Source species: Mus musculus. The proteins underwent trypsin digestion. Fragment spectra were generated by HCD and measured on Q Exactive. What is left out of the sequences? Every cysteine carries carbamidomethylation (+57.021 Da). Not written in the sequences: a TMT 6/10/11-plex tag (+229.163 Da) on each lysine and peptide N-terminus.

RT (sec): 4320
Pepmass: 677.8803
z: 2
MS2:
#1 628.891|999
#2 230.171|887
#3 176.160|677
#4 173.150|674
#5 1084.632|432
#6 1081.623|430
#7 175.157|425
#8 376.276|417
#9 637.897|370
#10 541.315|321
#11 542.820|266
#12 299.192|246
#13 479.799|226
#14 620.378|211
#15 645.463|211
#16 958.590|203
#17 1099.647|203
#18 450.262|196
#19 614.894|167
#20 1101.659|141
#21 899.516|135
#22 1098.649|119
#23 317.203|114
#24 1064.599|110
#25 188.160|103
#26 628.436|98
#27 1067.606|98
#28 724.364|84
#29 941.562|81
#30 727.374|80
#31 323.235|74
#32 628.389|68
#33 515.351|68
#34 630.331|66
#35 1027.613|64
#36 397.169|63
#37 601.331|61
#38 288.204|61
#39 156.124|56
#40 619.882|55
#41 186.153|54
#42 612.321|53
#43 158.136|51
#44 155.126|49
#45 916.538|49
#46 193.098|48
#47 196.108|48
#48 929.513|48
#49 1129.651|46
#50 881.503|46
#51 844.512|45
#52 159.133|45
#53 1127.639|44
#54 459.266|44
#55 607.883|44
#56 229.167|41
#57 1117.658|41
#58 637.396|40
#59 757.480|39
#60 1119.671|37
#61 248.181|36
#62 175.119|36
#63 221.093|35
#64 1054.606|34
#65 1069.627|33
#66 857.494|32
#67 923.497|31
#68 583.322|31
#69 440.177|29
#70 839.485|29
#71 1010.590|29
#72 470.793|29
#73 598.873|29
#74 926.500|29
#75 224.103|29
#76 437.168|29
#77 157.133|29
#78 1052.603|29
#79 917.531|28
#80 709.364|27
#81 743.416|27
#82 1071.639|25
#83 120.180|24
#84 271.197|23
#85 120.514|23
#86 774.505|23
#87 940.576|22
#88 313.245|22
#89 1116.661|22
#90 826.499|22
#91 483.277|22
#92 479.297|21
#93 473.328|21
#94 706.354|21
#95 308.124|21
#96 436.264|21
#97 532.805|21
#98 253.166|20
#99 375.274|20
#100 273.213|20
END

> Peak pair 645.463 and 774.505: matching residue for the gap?
Taking the difference yields 129.042, in agreement with glutamate (E), residue mass 129.043.

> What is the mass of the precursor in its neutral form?
Evaluating 2 × (m/z − 1.00728) gives 1353.746 Da.

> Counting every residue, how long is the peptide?
It contains 7 residues.

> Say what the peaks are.
175.12 (y1 +R), 645.46 (y3 +IK), 774.51 (y4 +E), 958.59 (y6 +PS), 479.80 (y6²⁺), 397.17 (b1 +S(+79.97)), 515.35 (y2-NH3), 628.44 (y3-NH3), 757.48 (y4-NH3), 844.51 (y5-NH3), 940.58 (y6-H2O), 941.56 (y6-NH3), 470.79 (y6-H2O²⁺), 483.28 (b3-H3PO4), 612.32 (b4-H3PO4), 628.89 (parent-H3PO4²⁺), 230.17 (tag ion)

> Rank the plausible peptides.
{"S(+79.97)PSEIKR": 0.95}